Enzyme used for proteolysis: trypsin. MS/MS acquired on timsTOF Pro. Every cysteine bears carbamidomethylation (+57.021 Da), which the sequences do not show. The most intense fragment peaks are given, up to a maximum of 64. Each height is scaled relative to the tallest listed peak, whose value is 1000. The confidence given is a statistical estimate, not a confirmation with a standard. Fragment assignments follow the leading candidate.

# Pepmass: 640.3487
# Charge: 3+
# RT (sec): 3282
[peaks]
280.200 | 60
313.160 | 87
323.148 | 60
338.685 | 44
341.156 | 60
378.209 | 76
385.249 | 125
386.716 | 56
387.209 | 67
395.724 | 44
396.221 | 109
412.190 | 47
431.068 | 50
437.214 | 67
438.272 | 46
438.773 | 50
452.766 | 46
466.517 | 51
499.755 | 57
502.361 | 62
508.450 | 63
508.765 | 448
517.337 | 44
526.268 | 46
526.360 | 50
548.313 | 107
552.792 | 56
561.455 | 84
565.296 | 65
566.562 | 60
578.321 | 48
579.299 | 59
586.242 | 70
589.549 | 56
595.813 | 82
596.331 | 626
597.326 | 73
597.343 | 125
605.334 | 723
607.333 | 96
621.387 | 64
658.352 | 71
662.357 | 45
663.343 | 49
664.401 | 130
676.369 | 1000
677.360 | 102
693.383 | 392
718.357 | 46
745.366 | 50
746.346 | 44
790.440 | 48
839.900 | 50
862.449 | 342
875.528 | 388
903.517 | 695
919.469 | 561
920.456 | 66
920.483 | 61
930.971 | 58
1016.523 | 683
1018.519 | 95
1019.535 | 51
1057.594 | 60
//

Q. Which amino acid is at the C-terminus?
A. R, that is, arginine.

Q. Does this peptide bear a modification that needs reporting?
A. No, nothing to report.

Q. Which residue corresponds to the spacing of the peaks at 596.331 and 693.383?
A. Peak-to-peak difference 97.052; matches proline (P), residue mass 97.053.

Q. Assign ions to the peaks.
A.
338.685 b6-NH3++
341.156 internal-PGW
385.249 y3
386.716 b7-H2O++
387.209 b7-NH3++
395.724 b7++
508.765 y9++
548.313 y4
565.296 y10++
578.321 b5-H2O
579.299 b5-NH3
596.331 b5
605.334 y5
662.357 y12++
676.369 y6
677.360 b13-H2O++
693.383 b6
718.357 y13-NH3++
790.440 b7
862.449 y7
875.528 a8
903.517 b8
919.469 y8
1016.523 y9
1057.594 b10

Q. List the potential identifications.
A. KPLQEPPIPGWAGYLPR (almost certain, 99%)

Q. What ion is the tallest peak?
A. That's y6 at m/z 676.369, in other words the last 6 residues (AGYLPR), charge 1+.